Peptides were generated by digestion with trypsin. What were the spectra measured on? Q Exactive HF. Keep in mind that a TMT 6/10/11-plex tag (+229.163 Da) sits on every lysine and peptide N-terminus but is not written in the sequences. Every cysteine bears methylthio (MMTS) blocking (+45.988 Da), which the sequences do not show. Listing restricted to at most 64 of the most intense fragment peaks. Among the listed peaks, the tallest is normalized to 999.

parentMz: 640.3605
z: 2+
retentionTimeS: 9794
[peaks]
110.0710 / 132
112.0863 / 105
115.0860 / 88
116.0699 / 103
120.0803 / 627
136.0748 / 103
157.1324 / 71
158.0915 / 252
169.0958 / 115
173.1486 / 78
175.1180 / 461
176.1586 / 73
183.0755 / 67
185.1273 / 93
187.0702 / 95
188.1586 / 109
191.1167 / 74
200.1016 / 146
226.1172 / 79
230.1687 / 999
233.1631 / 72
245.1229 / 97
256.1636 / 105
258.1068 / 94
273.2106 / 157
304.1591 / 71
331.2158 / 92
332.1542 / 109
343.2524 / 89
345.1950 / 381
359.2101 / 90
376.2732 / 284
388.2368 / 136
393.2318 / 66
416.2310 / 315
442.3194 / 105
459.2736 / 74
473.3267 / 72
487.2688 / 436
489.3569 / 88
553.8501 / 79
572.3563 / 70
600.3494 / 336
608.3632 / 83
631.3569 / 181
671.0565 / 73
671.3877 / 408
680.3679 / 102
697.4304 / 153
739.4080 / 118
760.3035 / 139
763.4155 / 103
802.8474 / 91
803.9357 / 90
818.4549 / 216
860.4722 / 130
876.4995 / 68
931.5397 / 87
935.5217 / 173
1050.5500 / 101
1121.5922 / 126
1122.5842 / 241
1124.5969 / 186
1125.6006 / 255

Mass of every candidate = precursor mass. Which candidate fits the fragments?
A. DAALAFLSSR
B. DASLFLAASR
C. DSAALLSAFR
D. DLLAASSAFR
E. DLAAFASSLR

Candidate A, DAALAFLSSR.

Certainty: 99%
Ions assigned: imm(R-NH3) at 112.0863 | imm(F) at 120.0803 | internal AL-CO at 157.1324 | y1-NH3 at 158.0915 | y1 at 175.1180 | internal AL at 185.1273 | whole tag at 230.1687 | y2-NH3 at 245.1229 | internal AAL at 256.1636 | y3-NH3 at 332.1542 | b1 at 345.1950 | a2 at 388.2368 | b2 at 416.2310 | a3 at 459.2736 | b3 at 487.2688 | a4 at 572.3563 | b4 at 600.3494 | prec-H2O^2 at 631.3569 | b5 at 671.3877 | y6 at 680.3679 | b6 at 818.4549 | b7 at 931.5397 | y9 at 935.5217